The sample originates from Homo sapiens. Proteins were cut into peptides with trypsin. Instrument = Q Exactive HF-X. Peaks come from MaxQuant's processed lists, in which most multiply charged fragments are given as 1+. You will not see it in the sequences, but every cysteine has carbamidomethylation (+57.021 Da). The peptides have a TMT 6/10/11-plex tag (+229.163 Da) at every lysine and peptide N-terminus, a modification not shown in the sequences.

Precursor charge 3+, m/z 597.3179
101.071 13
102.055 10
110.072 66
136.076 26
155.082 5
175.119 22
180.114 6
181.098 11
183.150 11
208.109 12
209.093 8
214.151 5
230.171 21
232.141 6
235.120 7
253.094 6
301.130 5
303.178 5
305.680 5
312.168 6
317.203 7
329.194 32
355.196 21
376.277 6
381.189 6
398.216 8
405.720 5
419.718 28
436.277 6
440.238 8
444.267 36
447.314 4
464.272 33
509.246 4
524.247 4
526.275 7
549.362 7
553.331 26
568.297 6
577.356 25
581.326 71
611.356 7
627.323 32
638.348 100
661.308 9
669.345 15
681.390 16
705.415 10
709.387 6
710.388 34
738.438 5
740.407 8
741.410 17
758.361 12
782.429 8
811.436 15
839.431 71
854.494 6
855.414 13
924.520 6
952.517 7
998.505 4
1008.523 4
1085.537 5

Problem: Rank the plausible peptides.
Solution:
1. SFIQSSELTQHQR (confidence 99%)

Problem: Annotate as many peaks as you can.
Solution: 101.071 is Imm-Q; 102.055 is Imm-E; 110.072 is Imm-H; 175.119 is y1; 230.171 is tag ion; 303.178 is y2; 317.203 is b1; 436.277 is a2; 440.238 is y3; 464.272 is b2; 549.362 is a3; 568.297 is y4; 577.356 is b3; 669.345 is y5; 705.415 is b4; 782.429 is y6; 998.505 is y8; 1008.523 is b7; 1085.537 is y9

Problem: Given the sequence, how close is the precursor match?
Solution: The theoretical value, m/z 597.3180, yields a relative error of -0.2 ppm.

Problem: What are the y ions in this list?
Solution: y1, y2, y3, y4, y5, y6, y8 and y9.

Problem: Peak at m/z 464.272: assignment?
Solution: The ion b2 accounts for m/z 464.272: the first 2 residues (SF), charge 1+.

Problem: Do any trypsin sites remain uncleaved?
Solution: No site was missed.